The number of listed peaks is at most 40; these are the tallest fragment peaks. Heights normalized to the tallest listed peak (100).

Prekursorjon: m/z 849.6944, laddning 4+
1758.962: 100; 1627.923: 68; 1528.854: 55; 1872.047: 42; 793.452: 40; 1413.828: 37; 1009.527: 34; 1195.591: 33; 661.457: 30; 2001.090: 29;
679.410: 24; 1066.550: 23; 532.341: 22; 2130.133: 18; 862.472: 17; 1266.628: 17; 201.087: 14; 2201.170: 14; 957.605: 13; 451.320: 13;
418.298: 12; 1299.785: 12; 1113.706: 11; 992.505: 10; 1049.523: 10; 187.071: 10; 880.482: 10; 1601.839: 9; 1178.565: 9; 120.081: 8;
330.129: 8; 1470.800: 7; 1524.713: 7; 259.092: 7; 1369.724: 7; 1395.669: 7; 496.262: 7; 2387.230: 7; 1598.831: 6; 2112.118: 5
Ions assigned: y1+ = 451.320, y3+ = 661.457, y6+ = 957.605, y7+ = 1113.706, y8+ = 1299.785, y9+ = 1413.828, y10+ = 1528.854, y11+ = 1627.923, y12+ = 1758.962, y13+ = 1872.047, y14+ = 2001.090, y15+ = 2130.133, y16+ = 2201.170, y18+ = 2387.230, b1+ = 418.298, b2+ = 532.341, b3+ = 679.410, b4+ = 793.452, b5+ = 880.482, b6+ = 1009.527, b7+ = 1066.550, b8+ = 1195.591, b9+ = 1266.628, b10+ = 1395.669, b11+ = 1524.713, y15-H2O+ = 2112.118, b5-H2O+ = 862.472, b6-NH3+ = 992.505, b7-NH3+ = 1049.523, b8-NH3+ = 1178.565, int EG = 187.071, int EA = 201.087, int EE = 259.092, int EAE = 330.129, imm(F) = 120.081
Candidates, best first:
1. (tmtpro)-LNFNSEGEAEELMVDNWRPAQPLK(tmtpro)	confident
PTMs: a TMTpro tag on the N-terminus and a TMTpro tag on K24
Chemical formula: C138[13C]14H237N35[15N]4O46S
Precursor error: +0.2 ppm
Explained intensity: 96%
Cleavages seen: 20 of 23
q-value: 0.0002
Source protein: Carbonic anhydrase 2 (Ca2, P27139)
Species: Rattus norvegicus
Neutral mass: 3394.748 Da

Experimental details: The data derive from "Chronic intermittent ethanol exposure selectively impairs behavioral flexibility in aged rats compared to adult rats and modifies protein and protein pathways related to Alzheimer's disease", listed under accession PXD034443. The sample material stems from Rattus norvegicus. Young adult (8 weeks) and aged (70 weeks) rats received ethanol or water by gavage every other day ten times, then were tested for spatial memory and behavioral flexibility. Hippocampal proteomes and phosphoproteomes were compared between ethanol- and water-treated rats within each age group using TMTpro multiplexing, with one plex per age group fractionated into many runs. The sample: material: hippocampus; time: aged (70 weeks old at start); tmt mix: ethanol gavage and water gavage rats; fraction: 1. Enzyme: trypsin. Acquisition was done on Q Exactive HF.